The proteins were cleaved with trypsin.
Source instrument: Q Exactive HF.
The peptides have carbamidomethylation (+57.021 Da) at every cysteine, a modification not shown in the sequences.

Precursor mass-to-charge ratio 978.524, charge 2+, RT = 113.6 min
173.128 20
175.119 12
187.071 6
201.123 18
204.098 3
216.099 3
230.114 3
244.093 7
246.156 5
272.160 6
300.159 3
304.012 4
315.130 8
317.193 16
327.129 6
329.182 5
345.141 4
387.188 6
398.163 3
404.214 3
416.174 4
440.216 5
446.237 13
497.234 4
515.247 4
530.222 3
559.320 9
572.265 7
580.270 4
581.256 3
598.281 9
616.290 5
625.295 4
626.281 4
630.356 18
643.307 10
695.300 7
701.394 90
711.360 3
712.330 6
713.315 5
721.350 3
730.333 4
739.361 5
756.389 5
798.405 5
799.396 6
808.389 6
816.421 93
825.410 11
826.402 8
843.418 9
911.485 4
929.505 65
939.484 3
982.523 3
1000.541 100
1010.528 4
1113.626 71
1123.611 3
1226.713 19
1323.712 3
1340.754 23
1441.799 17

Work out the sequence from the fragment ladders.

The precursor, m/z 978.524 with charge state 2+, has neutral mass 1955.033 Da.

y series (read from the C-terminus; start 19.018, water plus a proton):
y1 175.119: +156.101 = R
y2 246.156: +71.037 = A
y3 317.193: +71.037 = A
y4 446.237: +129.044 = E
y5 559.320: +113.083 = L/I
y6 630.356: +71.036 = A
y7 701.394: +71.038 = A
y8 816.421: +115.027 = possibly D
y9 929.505: +113.084 = L/I
y10 1000.541: +71.036 = A
y11 1113.626: +113.085 = L/I
y12 1226.713: +113.087 = L/I
y13 1340.754: +114.041 = N
y14 1441.799: +101.045 = T
Taking the last y ion from MH+ leaves 514.24 = a gap of unknown composition

With a proton (1.007) as the starting point, the b ladder from the N-terminus reads:
b2 201.123: +200.116 = a gap that fits L/I + S, or T + V (order open)
b3 272.160: +71.037 = A
b4 387.188: +115.028 = D
b5 515.247: +128.059 = Q
b6 616.290: +101.043 = T
b7 730.333: +114.043 = N
b8 843.418: +113.085 = L/I

Reading, N- to C-terminus: {200.116}ADQTNLLAL{115.027}AALEAAR (unresolved stretches are given as masses). L is written for L/I.

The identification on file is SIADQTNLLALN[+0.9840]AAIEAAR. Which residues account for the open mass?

200.116 = SI (calculated 200.116)
115.027 = N[+0.9840] (calculated 115.027)
Calculated mass 1955.032 Da; observed 1955.033 Da.

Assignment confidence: 0.99
Annotated peaks: 173.128 [a2+], 175.119 [y1+], 187.071 [AD internal], 201.123 [b2+], 216.099 [TN internal], 230.114 [QT internal], 244.093 [DQ internal], 246.156 [y2+], 272.160 [b3+], 315.130 [ADQ internal], 317.193 [y3+], 327.129 [DQT-H2O internal], 329.182 [TNL internal], 345.141 [DQT internal], 387.188 [b4+], 416.174 [ADQT internal], 446.237 [y4+], 497.234 [b5-H2O+], 515.247 [b5+], 559.320 [y5+], 598.281 [b6-H2O+], 616.290 [b6+], 630.356 [y6+], 701.394 [y7+], 712.330 [b7-H2O+], 713.315 [b7-NH3+], 730.333 [b7+], 798.405 [y8-H2O+], 799.396 [y8-NH3+], 816.421 [y8+], 825.410 [b8-H2O+], 826.402 [b8-NH3+], 843.418 [b8+], 929.505 [y9+], 939.484 [b9-NH3+], 982.523 [y10-H2O+], 1000.541 [y10+], 1113.626 [y11+], 1226.713 [y12+], 1340.754 [y13+], 1441.799 [y14+]